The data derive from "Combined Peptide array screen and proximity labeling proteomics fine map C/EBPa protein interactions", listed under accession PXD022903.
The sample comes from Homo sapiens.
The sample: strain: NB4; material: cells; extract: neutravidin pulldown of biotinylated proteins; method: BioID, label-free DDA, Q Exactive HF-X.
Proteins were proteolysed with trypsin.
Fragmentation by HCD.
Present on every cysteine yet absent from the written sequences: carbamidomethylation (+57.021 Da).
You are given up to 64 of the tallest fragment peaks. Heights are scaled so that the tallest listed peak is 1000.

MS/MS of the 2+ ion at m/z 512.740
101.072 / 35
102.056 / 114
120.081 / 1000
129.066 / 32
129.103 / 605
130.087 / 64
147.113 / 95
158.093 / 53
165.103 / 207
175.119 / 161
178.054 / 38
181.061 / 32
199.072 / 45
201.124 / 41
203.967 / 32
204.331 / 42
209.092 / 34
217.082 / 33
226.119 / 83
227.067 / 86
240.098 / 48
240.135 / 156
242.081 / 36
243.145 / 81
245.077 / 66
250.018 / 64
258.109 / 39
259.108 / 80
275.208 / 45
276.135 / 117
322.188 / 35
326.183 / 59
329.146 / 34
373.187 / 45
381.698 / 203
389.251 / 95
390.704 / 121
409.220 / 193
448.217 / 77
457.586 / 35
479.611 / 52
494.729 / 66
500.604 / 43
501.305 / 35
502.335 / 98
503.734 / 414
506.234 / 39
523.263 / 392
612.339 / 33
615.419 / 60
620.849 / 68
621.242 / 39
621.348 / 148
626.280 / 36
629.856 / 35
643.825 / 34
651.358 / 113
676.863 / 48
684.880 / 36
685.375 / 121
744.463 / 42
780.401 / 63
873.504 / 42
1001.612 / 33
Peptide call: EDEKNSFR, probability 99%
Modifications: none; Elemental formula: C42H65N13O17; Calculated mass: 1023.4621 Da; From protein: Myosin-9 (MYH9, P35579); Position in protein: 1335-1342; Protein's organism: Homo sapiens; Neutral mass: 1023.465 Da; Specificity: one end was not made by the enzyme
Fragment annotation:
F immonium	120.08
parent-H2O²⁺	503.73
y4	523.26
y6-H2O²⁺	381.70
y3	409.22
y1	175.12
y6²⁺	390.70
a1	102.06
y5	651.36
b2-H2O	227.07
int(KN)	243.15
y7²⁺	448.22
b2	245.08
y6	780.40
y5²⁺	326.18
y1-NH3	158.09
y4-NH3	506.23
y2	322.19
a2	217.08